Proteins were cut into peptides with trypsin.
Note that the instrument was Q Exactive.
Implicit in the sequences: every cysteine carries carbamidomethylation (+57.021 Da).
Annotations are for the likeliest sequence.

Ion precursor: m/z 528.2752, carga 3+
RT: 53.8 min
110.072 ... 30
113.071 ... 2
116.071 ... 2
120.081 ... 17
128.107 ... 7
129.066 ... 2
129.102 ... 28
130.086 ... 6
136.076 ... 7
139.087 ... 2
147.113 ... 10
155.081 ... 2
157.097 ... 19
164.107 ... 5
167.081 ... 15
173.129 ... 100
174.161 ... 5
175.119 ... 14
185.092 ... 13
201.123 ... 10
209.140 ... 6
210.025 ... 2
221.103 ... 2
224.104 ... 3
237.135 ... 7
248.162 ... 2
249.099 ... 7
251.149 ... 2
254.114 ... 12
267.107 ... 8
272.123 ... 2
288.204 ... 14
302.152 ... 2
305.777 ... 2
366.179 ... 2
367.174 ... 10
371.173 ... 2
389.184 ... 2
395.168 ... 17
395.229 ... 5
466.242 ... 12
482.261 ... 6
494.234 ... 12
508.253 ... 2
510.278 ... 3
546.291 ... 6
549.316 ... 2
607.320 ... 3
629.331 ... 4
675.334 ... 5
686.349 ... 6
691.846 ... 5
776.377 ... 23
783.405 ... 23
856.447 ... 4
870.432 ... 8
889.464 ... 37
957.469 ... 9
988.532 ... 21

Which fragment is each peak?
175.119: y1, 288.204: y2, 546.291: y4, 675.334: y5, 776.377: y6, 889.464: y7, 988.532: y8, 691.846: y12++, 201.123: b2, 173.129: a2, 129.066: int. GA, 209.140: int. HV-CO, 237.135: int. HV, 249.099: int. EH-H2O, 267.107: int. EH, 366.179: int. EHV, 395.168: int. GAEH, 110.072: imm H

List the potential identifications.
SLGAEHVITEEELR
Posterior probability: 0.99
Lower-ranked matches: none close